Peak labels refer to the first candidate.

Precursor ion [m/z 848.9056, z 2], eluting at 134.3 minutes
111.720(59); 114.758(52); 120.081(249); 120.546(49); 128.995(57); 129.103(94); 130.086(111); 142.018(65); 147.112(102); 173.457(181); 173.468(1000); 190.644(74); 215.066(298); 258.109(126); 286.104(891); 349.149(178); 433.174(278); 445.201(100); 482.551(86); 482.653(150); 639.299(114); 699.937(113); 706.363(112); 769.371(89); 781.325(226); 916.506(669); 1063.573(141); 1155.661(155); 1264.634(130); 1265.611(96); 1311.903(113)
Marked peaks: 120.08 is F immonium | 129.10 is y1-H2O | 130.09 is y1-NH3 | 147.11 is y1 | 215.07 is b2 | 258.11 is a3 | 286.10 is b3 | 349.15 is int FSN | 433.17 is b4 | 706.36 is y6 | 781.33 is b7 | 916.51 is y8 | 1063.57 is y9 | 1264.63 is y11
Plausible peptides: {"[Formyl]-EGAFSNFPISEETIK": "90%"}
Modifications: formylation on the N-terminus
Molecular formula: C76H113N17O27
Theoretical neutral mass: 1695.7992 Da
Mass error: -1.5 ppm
Cleavages seen: 7 of 14
Order not shown by the fragments: E1-G2, S5-N6, P8-I9, S10-I14

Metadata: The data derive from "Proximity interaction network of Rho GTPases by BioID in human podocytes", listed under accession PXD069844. Sample organism: Homo sapiens. The sample: material: immortalized podocytes, streptavidin pulldown. Digestion: trypsin. Run on Orbitrap Fusion.